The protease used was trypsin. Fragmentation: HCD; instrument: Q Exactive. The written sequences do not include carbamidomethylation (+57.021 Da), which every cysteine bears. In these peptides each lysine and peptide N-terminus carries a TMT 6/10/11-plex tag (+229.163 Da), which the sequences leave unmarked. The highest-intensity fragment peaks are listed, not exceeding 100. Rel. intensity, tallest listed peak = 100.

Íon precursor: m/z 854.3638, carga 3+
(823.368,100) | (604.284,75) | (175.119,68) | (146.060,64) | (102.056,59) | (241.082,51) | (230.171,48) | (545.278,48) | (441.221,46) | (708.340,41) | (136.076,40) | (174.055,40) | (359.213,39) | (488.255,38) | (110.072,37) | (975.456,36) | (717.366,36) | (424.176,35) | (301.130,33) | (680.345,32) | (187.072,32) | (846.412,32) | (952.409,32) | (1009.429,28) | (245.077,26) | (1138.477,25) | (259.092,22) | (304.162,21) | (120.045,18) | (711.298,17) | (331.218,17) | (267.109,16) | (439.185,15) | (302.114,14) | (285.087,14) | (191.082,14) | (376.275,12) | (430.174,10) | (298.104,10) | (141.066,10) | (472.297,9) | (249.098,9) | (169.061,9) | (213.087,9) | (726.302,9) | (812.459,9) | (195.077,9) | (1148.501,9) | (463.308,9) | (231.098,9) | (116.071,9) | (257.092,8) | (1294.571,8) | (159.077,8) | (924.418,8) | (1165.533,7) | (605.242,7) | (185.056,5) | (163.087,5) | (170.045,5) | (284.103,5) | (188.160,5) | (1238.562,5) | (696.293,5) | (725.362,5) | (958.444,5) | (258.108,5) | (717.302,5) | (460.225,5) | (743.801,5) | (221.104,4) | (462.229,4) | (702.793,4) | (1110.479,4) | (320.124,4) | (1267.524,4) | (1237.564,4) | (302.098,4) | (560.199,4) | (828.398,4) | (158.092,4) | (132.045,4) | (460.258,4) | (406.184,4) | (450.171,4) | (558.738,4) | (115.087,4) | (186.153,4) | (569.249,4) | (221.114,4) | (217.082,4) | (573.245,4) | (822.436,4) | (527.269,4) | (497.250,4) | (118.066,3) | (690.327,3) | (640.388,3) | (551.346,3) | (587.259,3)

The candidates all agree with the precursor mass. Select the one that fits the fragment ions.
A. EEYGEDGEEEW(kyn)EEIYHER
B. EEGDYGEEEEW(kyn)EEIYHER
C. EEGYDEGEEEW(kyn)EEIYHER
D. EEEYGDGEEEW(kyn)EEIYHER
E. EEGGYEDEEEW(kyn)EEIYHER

C, that is, EEGYDEGEEEW(kyn)EEIYHER. How many b and y ions does each candidate match? 17 for A, 17 for B, 19 for C, 16 for D and 16 for E.

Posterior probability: 90%
Peak assignments: 102.056 -> Imm-E, 110.072 -> Imm-H, 136.076 -> Imm-Y, 158.092 -> y(1)-17, 159.077 -> internal EG-28, 169.061 -> internal EG-18, 175.119 -> y(1), 187.072 -> internal EG, 217.082 -> internal DE-28, 221.114 -> y(3)^2, 230.171 -> tag ion, 231.098 -> internal EE-28, 241.082 -> internal EE-18, 245.077 -> internal DE, 249.098 -> internal HE-18, 259.092 -> internal EE, 267.109 -> internal HE, 301.130 -> internal YH, 302.098 -> internal DEG, 302.114 -> internal EW(kyn)-18, 304.162 -> y(2), 320.124 -> internal EW(kyn), 331.218 -> a(1), 359.213 -> b(1), 430.174 -> internal YHE, 441.221 -> y(3), 460.258 -> a(2), 488.255 -> b(2), 527.269 -> b(3)-18, 545.278 -> b(3), 587.259 -> y(4)-17, 604.284 -> y(4), 680.345 -> a(4), 690.327 -> b(4)-18, 708.340 -> b(4), 717.366 -> y(5), 823.368 -> b(5), 828.398 -> y(6)-18, 846.412 -> y(6), 924.418 -> a(6), 952.409 -> b(6), 975.456 -> y(7), 1009.429 -> b(7), 1110.479 -> a(8), 1138.477 -> b(8), 1148.501 -> y(8)-17, 1165.533 -> y(8), 1267.524 -> b(9), 1294.571 -> y(9)